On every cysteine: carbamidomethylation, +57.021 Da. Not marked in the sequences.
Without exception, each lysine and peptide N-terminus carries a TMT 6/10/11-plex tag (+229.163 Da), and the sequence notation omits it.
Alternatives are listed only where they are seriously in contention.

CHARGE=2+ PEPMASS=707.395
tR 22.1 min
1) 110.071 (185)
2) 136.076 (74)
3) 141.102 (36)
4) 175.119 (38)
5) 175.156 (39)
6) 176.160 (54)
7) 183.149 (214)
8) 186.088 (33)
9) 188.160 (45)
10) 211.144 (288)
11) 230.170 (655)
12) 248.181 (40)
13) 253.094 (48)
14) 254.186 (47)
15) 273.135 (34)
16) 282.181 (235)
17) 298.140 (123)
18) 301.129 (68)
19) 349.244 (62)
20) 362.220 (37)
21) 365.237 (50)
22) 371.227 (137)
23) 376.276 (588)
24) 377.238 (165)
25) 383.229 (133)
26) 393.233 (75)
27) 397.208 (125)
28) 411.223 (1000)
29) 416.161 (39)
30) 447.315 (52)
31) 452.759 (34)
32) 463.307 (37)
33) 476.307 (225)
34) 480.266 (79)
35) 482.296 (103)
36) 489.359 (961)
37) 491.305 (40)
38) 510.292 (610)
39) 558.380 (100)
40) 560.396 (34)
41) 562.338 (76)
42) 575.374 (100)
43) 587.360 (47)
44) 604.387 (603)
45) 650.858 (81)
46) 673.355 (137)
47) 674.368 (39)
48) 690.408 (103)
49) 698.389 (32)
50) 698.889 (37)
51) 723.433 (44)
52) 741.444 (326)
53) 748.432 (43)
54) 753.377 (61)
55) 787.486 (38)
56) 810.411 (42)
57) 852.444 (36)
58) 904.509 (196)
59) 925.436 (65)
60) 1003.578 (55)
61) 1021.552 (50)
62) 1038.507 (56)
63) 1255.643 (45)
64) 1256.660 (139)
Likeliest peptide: YSWSVADK (highly likely, 90%)
Modified residues: only the fixed ones
Molecular formula: C60[13C]8H102N12[15N]2O18
Matched intensity: 20%
Order taken from the database: W3-S4
Fragment assignments:
mz,ion
230.170,tag ion
376.276,y1+
480.266,b2+
562.338,y3+
393.233,b1+
136.076,Y immonium
753.377,b4+
1038.507,b7+
365.237,a1+
1021.552,y7+
491.305,y2+
698.889,precursor-H2O++ M+1
852.444,b5+
698.389,precursor-H2O++

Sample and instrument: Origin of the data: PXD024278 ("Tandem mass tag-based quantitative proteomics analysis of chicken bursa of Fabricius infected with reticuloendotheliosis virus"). Species of origin: Gallus gallus. The sample: strain: specific-pathogen-free chicken; material: bursa of Fabricius; fraction: 5. enzyme=trypsin. Instrument used: Q Exactive Plus. Fragmentation used: HCD.